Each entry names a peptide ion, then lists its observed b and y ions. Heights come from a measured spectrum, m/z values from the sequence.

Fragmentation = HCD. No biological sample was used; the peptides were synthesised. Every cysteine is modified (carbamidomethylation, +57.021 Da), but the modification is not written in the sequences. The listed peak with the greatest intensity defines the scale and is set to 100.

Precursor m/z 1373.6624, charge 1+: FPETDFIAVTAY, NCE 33
374.171 12 b3
475.219 9 b4
590.246 100 b5
737.314 41 b6
850.398 34 b7
921.435 34 b8
1020.504 17 b9

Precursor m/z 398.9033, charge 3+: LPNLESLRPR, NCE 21
211.144 3 b2
314.698 2 y5++
379.219 2 y6++
435.761 5 y7++
492.783 39 y8++
541.309 100 y9++

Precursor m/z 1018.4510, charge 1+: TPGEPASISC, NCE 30
256.129 35 b3
266.081 11 y2
385.172 44 b4
553.262 18 b6
634.286 100 y6
640.294 10 b7
753.378 16 b8
917.403 19 y9

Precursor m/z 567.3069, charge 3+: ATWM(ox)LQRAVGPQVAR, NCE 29
173.092 18 b2
175.119 9 y1
246.156 3 y2
285.672 17 y5++
314.182 11 y6++
345.224 7 y3
359.171 4 b3
363.716 1 y7++
452.229 22 b7++
473.283 8 y4
477.286 22 y9++
487.747 10 b8++
506.207 4 b4
537.282 1 b9++
541.315 41 y10++
570.336 24 y5
597.857 84 y11++
619.291 1 b5
627.357 70 y6
671.375 100 y12++
726.426 10 y7
764.414 80 y13++
797.463 6 y8
814.938 8 y14++
903.451 2 b7
974.488 6 b8
1073.556 3 b9
1130.578 2 b10

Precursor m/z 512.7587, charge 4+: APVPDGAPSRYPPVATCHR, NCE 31
169.097 65 b2
175.119 11 y1
236.608 2 y3++
268.166 23 b3
287.132 8 y4++
312.178 4 y2
322.650 7 y5++
469.237 13 y8++
472.209 11 y3
474.749 3 b10++
480.245 3 b5
480.910 3 y12+++
523.597 2 y14+++
537.267 4 b6
556.280 36 b11++
561.939 3 y15+++
573.256 26 y4
594.290 100 y16+++
604.807 13 b12++
608.304 2 b7
625.305 2 b18+++
627.313 6 y17+++
644.293 42 y5
653.333 4 b13++
672.336 4 y11++
702.867 5 b14++
720.862 98 y12++
743.362 7 y6
756.380 8 y13++
784.891 61 y14++
788.910 1 b16++
840.414 13 y7
842.405 65 y15++
890.931 14 y16++
937.467 5 y8
1111.553 1 b11
1208.606 2 b12

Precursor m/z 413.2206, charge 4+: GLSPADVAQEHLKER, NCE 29
171.113 25 b2
175.119 18 y1
258.145 9 b3
304.162 9 y2
337.517 3 y8+++
341.703 17 y5++
355.198 6 b4
406.225 10 y6++
426.235 4 b5
432.257 24 y3
464.913 57 y12+++
470.254 22 y7++
493.923 4 y13+++
505.773 100 y8++
541.262 6 b6
545.341 26 y4
555.307 36 y9++
612.820 53 y10++
640.330 7 b7
648.339 66 y11++
682.399 27 y5
696.865 5 y12++
811.442 20 y6
939.501 8 y7
1010.538 6 y8